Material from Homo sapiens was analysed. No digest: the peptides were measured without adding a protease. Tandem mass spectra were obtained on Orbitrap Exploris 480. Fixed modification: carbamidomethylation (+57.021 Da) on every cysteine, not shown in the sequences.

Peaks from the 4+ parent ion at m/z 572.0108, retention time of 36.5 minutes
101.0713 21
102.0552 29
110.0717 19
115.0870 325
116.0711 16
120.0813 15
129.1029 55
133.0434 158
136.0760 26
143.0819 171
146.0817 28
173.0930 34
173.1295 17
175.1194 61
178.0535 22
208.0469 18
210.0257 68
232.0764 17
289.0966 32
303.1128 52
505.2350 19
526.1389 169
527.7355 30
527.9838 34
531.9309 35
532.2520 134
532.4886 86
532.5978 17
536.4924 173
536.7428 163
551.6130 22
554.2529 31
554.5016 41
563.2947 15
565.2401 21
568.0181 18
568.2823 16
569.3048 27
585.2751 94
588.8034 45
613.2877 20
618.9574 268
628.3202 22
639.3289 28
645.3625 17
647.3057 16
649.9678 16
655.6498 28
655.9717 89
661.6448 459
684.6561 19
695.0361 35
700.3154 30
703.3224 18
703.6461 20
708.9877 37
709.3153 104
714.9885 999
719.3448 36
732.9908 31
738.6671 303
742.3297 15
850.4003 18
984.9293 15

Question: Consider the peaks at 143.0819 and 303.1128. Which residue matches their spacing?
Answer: Peak-to-peak difference 160.0309; matches cysteine (C) with carbamidomethylation, residue mass 160.0306.

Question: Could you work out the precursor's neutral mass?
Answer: The value is 2284.014 Da, the product of (m/z − 1.00728) and 4.

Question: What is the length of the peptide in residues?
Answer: The peptide has 18 residues.

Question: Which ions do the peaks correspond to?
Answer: 175.1194 [y1 +R] | 565.2401 [y4 +CTE] | 588.8034 [y9++] | 639.3289 [y10++ +T] | 719.3448 [y11++ +C] | 531.9309 [y12+++ +R] | 585.2751 [y13+++ +C] | 618.9574 [y14+++ +T] | 661.6448 [y15+++ +Q] | 714.9885 [y16+++ +C] | 536.4924 [y16++++] | 738.6671 [y17+++ +A] | 554.2529 [y17++++] | 143.0819 [b2 +AA] | 303.1128 [b3 +C] | 709.3153 [b12-H2O++] | 115.0870 [a2] | 232.0764 [int AC] | 289.0966 [int CQ] | 101.0713 [immonium Q] | 102.0552 [immonium E] | 133.0434 [immonium C(cam)] | 536.7428 [y16++++ 13C] | 554.5016 [y17++++ 13C]

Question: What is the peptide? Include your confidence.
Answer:
1) AACQTCRCTLGRWVCTER (confident, 99%)